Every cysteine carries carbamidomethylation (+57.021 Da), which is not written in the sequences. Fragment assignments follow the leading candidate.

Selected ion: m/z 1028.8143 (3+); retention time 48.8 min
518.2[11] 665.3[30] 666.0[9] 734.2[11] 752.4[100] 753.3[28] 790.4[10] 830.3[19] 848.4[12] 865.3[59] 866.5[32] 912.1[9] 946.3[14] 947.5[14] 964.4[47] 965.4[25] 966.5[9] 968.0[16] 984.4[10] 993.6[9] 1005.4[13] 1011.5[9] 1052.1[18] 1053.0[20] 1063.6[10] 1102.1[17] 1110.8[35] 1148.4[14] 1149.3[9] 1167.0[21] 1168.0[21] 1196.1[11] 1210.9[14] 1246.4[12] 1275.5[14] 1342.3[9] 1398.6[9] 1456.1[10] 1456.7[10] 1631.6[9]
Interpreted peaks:
  518.2 y4
  665.3 y5
  752.4 y6
  865.3 y7
  964.4 y8
  1063.6 y9
  1148.4 y20^2
  790.4 b7
  1005.4 b9
  1631.6 b14
  968.0 b17^2
  1011.5 b18^2
  1110.8 b20^2
  1167.0 b21^2
  1210.9 b22^2
  1398.6 b25^2
  1456.1 b26^2
  1052.1 b19-H2O^2
  1275.5 b23-NH3^2 or b23-H2O^2
  753.3 y6 M+1
  866.5 y7 M+1
  965.4 y8 M+1
Rank 1: ALYEAELSQM(ox)QTHISDTSVVLSM(ox)DNNR
How sure: confident
Modified residues: oxidation on M10 and oxidation on M23; Elemental formula: C127H206N36O49S2; Calculated mass: 3083.4176 Da; Error: +1.1 ppm; Bond coverage: 12 of 26; Protein: Keratin, type II cytoskeletal 6A (Krt6a, P50446); Protein's organism: Mus musculus; Order not fixed by the main ion series: A1-L7, S8-Q9, M10-I14, S15-T17, D24-N25

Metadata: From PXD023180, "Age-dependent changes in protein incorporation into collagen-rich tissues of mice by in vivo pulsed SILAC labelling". Sample species: Mus musculus. Sample conditions: treatment: pulsed SILAC heavy lysine diet. Cleaved with trypsin. Fragmentation: CID. Fragments were measured at unit resolution, so match them within 0.5 m/z.